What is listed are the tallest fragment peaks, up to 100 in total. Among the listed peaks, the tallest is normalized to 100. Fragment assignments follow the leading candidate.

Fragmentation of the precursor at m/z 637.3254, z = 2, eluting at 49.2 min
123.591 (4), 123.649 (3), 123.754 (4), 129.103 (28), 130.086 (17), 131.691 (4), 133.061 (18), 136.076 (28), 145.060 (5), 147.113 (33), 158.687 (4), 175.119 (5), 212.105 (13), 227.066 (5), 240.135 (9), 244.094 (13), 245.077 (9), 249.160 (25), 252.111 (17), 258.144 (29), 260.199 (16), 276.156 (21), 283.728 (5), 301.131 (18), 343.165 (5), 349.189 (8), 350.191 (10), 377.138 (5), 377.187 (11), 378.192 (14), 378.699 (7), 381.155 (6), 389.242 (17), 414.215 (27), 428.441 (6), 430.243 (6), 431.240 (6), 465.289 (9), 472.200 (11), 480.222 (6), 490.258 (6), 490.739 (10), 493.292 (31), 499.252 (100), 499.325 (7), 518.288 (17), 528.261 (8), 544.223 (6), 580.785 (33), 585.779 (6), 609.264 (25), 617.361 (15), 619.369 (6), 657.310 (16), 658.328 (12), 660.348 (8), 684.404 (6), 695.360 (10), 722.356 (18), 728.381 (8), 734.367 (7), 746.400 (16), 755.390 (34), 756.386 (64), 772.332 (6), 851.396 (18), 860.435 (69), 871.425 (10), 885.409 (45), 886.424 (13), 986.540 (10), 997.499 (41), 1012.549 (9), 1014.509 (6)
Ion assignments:
147.113: y1 +K
276.156: y2 +E
389.242: y3 +I
518.288: y4 +E
617.361: y5 +V
746.400: y6 +E
860.435: y7 +N
997.499: y8 +H
499.252: y8^2
580.785: y9^2 +Y
414.215: b3 +LYH
528.261: b4 +N
657.310: b5 +E
885.409: b7 +VE
129.103: y1-18
130.086: y1-17
258.144: y2-18
728.381: y6-18
490.739: b8-18^2
249.160: a2
244.094: internal NE
252.111: internal HN
301.131: internal YH
343.165: internal NEV
381.155: internal HNE
480.222: internal HNEV
136.076: immonium Y
ID: LYHNEVEIEK, 0.99
Mods: none
Theoretical neutral mass: 1272.6350 Da
Error: +1.0 ppm
Share of listed intensity explained: 56%
Backbone bonds with an ion: 9 of 9
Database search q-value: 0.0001
Protein: Structural maintenance of chromosomes protein 1A (SMC1A, Q14683)
Position in protein: 228-237
Protein's organism: Homo sapiens
Measured neutral mass: 1272.636 Da
Order not shown by the fragments: none

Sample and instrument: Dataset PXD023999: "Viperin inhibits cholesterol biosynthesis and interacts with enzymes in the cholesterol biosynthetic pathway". The sample was prepared from Homo sapiens. The sample: strain: HEK293T; material: cells; genotype: 3x-FLAG empty vector; treatment: anti-FLAG pull-down; extract: anti-FLAG immunoprecipitation. Protease: trypsin. Precursors were fragmented using HCD; instrument: Orbitrap Fusion.